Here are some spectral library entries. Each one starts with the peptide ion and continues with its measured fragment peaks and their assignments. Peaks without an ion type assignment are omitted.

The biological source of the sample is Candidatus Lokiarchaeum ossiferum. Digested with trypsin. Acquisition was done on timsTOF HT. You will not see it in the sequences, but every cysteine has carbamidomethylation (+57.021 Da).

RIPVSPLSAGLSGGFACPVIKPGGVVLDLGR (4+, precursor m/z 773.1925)
316.692 9 b6-H2O++
325.699 9 b6++
345.222 12 y3
416.755 7 b8-H2O++
425.762 12 b8++
436.162 8 internal GFAC
452.273 13 b9-H2O++
466.315 18 b4
480.785 13 b10-H2O++
489.790 50 b10++
525.350 13 a5
535.336 27 b5-H2O
546.829 16 y11-H2O++
553.346 53 b5
555.831 11 y11++
589.848 23 b12++
710.436 78 y14++
763.480 30 b7
790.455 31 y15++
825.973 22 y16++
832.504 13 b8-H2O
833.492 7 b8-NH3
850.516 27 b8
921.548 18 b9
928.009 25 y18++
956.533 72 y19++
957.029 100 y19++ isotope
978.544 7 y30+++
978.575 95 b10
982.569 92 y10
1000.049 82 y20++
1063.661 8 a11
1085.094 17 y22++
1091.652 18 b11
1110.665 20 y11
1122.625 7 b23-H2O++
1164.129 7 y24++
1419.871 14 y14
ID confidence: 99%

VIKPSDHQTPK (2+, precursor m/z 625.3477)
341.252 5 b3
345.213 12 y3
519.276 18 y9++
610.330 4 y5
616.338 16 prec-H2O++
640.365 8 b6
666.287 4 internal PSDHQT
909.445 100 y8
1006.512 6 b9
1037.543 3 y9
1150.620 4 y10
ID confidence: 98%

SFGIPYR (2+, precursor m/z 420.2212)
207.110 7 a2
211.143 2 internal IP
274.118 2 b3-H2O
292.127 13 b3
338.183 4 y2
418.212 9 y3-NH3
435.234 42 y3
548.320 9 y4
605.339 100 y5
752.408 4 y6
ID confidence: 99%